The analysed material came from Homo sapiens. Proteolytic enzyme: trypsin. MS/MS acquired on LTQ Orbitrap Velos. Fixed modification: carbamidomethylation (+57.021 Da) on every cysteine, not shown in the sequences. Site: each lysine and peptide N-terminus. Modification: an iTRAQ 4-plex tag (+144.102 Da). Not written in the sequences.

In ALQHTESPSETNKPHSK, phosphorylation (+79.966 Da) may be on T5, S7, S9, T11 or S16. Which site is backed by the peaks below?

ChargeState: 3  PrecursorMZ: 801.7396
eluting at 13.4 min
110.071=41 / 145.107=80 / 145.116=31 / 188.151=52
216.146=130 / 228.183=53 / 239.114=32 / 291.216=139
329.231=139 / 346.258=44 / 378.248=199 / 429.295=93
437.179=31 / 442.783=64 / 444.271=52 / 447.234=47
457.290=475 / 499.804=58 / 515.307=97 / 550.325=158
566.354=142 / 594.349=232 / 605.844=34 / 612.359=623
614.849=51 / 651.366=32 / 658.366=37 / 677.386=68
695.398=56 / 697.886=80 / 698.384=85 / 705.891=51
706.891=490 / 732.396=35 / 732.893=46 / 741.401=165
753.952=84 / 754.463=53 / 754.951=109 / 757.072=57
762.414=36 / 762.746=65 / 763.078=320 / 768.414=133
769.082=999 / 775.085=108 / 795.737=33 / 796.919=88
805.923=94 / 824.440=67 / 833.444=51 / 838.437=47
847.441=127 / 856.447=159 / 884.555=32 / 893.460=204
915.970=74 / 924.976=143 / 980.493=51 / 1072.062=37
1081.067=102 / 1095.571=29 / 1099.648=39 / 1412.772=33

The modification is on S7: ALQHTES(ph)PSETNKPHSK. The fragment evidence, b5 at 695.398 and b6 at 824.440, agrees with S7 but not with T5. Evidence: y9^2+ at 658.366, y10^2+ at 706.891 and y10 at 1412.772. Fits S7. Does not fit S9. Compatible with y7^2+ at 550.325, y8^2+ at 614.849 and y10^2+ at 706.891: S7. Not compatible: T11.

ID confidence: very strong
Identified fragments: 291.216 [y1]; 378.248 [y2]; 515.307 [y3]; 612.359 [y4]; 884.555 [y5]; 442.783 [y5^2+]; 499.804 [y6^2+]; 1099.648 [y7]; 550.325 [y7^2+]; 614.849 [y8^2+]; 658.366 [y9^2+]; 1412.772 [y10]; 706.891 [y10^2+]; 216.146 [b1]; 329.231 [b2]; 457.290 [b3]; 594.349 [b4]; 695.398 [b5]; 824.440 [b6]; 605.844 [y8-H2O^2+]; 697.886 [y10-H2O^2+]; 698.384 [y10-NH3^2+]; 741.401 [y11-H3PO4^2+]; 805.923 [y12-H3PO4^2+]; 856.447 [y13-H3PO4^2+]; 924.976 [y14-H3PO4^2+]; 677.386 [b5-H2O]; 893.460 [b7-H3PO4]; 447.234 [b7-H3PO4^2+]; 847.441 [b13-H3PO4^2+]; 188.151 [a1]; 429.295 [a3]; 566.354 [a4]; 769.082 [precursor-H3PO4^3+]; 795.737 [precursor-H2O^3+]; 239.114 [internal HT]; 110.071 [imm(H)]; 145.107 [tag ion]